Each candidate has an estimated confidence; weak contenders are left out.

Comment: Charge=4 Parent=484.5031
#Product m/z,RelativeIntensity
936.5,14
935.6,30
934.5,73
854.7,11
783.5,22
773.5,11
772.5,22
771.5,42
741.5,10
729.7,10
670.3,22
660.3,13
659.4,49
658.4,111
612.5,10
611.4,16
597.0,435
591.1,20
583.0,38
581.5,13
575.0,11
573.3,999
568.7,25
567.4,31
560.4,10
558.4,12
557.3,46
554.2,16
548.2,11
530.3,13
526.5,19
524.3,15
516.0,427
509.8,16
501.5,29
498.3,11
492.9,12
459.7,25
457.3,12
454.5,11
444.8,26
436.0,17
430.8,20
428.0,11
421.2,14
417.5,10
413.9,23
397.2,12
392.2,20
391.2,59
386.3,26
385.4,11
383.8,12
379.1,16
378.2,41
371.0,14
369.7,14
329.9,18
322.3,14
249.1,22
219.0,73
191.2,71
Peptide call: FAGDNRNLIYITC[Carbamidomethyl]HLK
Chance of being right: 0.99
Molecular formula: C86H135N25O24S
Error: +0.0 ppm
Intensity explained: 79%
Bonds covered: 7 of 15
Taxon: Gallus gallus
Residues the ladder does not order: F1-A2, G3-D4, N5-L8, C13-K16
Assigned peaks:
y14+++: 573.3
y15+++ or b15+++: 597.0
y12+++: 516.0
y5: 658.4
b2: 219.0
y7: 934.5
a2: 191.2
b4: 391.2
y5 isotope: 659.4
y4: 557.3
y6: 771.5
b10++: 583.0
y7 isotope: 935.6
b9++: 501.5
y6++: 386.3
b8++: 444.8
y6 isotope: 772.5
b4 isotope: 392.2
y4 isotope: 558.4

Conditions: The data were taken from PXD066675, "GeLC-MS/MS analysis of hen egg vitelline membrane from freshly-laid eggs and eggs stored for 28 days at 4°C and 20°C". The sample is from Gallus gallus. Sample conditions: strain: Lohmann Tradition laying hens; material: egg vitelline membrane; time: 28 days storage; treatment: storage at 4 °C. Protein cleavage by trypsin. The spectra were recorded on LTQ Orbitrap Velos. Fragment m/z values are accurate only to about 0.5.